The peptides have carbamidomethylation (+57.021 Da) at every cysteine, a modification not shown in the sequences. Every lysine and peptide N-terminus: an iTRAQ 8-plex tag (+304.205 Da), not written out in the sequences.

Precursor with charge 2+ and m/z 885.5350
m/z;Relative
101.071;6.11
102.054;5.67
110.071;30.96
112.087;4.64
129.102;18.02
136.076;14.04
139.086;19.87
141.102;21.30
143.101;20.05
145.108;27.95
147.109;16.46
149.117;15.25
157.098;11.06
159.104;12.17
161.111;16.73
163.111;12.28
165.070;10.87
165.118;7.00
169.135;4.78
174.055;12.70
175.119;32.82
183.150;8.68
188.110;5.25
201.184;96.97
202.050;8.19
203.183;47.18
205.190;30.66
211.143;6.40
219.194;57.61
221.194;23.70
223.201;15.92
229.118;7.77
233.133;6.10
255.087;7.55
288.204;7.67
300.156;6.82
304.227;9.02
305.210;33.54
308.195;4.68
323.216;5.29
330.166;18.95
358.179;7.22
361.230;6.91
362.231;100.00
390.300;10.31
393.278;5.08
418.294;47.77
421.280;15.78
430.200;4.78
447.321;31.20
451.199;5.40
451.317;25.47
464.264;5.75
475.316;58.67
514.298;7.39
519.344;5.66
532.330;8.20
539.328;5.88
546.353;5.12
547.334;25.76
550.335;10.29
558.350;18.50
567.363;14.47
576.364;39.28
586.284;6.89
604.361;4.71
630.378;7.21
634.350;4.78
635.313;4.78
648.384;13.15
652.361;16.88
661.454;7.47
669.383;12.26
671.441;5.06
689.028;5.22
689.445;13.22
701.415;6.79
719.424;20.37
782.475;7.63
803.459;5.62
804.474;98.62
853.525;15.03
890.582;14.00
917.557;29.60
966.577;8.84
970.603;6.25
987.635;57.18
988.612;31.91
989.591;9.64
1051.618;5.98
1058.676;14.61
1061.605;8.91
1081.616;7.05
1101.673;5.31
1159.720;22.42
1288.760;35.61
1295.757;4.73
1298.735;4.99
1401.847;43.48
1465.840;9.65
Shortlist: {"GITIDIALW(+31.99)K": 0.90}
Modified residues: dioxidation on W9
Chemical formula: C68[13C]14H136N18[15N]2O22
Calculated monoisotopic mass: 1769.0548 Da
Precursor error: +0.3 ppm
Intensity explained: 35%
Bonds covered: 9 of 9
Protein: Elongation factor 1 alpha (Q5EUA2)
Species: Phaeodactylum tricornutum
Peak labels: 451.317 y1, 669.383 y2, 782.475 y3, 853.525 y4, 966.577 y5, 1081.616 y6, 1295.757 y8, 648.384 y8^2, 362.231 b1, 475.316 b2, 576.364 b3, 689.445 b4, 804.474 b5, 917.557 b6, 988.612 b7, 1101.673 b8, 652.361 y2-17, 558.350 b3-18, 671.441 b4-18, 970.603 b7-18, 447.321 a2, 661.454 a4, 300.156 int DIA, 330.166 int TID, 305.210 cleaved tag

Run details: organism=Phaeodactylum tricornutum. Sample conditions: material: cells. The enzyme used for digestion was trypsin. Spectra from LTQ Orbitrap Velos.